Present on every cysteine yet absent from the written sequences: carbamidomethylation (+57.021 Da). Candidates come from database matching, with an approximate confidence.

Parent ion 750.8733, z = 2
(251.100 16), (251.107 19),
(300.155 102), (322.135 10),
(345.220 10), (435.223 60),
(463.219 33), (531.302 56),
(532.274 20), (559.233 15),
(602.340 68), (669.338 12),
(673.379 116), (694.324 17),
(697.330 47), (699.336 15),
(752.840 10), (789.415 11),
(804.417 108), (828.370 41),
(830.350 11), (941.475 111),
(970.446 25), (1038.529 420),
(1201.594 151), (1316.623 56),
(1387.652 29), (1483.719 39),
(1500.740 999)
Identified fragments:
b3 300.155
a4 435.223
b4 463.219
y4 531.302
y5 602.340
a6 669.338
y6 673.379
b6 697.330
y7 804.417
b7 828.370
y8 941.475
b9 970.446
y9 1038.529
y10 1201.594
y11 1316.623
y12 1387.652
p 1500.740
Peptide: LADYPHMAAWIGR
How sure: 99%
Modifications: none
Formula: C69H101N19O17S
Error: -1.5 ppm
Bond coverage: 9 of 12
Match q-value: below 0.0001
Source protein: glutathione transferase (CCNA_03185, A0A0H3CBN5)
Position in protein: 175-187
Taxon: Caulobacter vibrioides
Observed mass: 1499.732 Da

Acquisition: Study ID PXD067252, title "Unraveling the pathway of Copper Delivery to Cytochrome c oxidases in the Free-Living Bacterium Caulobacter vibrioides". Taxon: Caulobacter vibrioides NA1000. Recorded for this sample: strain: NA1000; material: whole cells. The digesting enzyme was trypsin. The measurements were made on timsTOF Pro.